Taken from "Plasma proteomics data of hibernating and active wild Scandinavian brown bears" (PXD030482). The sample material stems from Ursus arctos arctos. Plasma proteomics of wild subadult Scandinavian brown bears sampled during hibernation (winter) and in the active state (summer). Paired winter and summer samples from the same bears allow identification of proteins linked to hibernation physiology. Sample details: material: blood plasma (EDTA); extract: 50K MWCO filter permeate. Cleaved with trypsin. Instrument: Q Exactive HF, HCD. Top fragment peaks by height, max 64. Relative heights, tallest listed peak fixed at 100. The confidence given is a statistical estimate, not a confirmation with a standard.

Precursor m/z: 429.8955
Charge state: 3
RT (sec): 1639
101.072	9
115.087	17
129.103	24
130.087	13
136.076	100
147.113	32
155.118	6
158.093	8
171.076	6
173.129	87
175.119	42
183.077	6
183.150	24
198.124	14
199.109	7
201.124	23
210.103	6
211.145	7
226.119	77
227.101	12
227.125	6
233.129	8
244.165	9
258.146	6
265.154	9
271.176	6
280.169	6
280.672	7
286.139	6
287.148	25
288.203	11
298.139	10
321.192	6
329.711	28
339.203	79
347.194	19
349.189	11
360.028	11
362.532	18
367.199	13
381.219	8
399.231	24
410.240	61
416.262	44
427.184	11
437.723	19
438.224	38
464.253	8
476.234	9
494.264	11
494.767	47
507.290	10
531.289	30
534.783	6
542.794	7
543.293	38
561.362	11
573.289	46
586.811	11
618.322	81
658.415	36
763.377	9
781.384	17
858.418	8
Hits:
* [Delta:H(2)C(2)]-AQLAPYSDQLR	probable, 90%
Theoretical neutral mass: 1286.6619 Da | Precursor mass error: +2.1 ppm | Explained intensity: 46% | Backbone bonds with an ion: 9 of 10 | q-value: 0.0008 | Neutral mass: 1286.665 Da
Labelled peaks: 136.076 Imm-Y; 618.322 y5; 339.203 b3; 226.119 b2; 410.240 b4; 416.262 y3; 175.119 y1; 531.289 y4; 399.231 y3-NH3; 781.384 y6; 198.124 a2; 586.811 y10-H2O++; 288.203 y2; 507.290 b5; 763.377 y6-H2O; 101.072 Imm-Q; 158.093 y1-NH3; 321.192 b3-H2O; 271.176 y2-NH3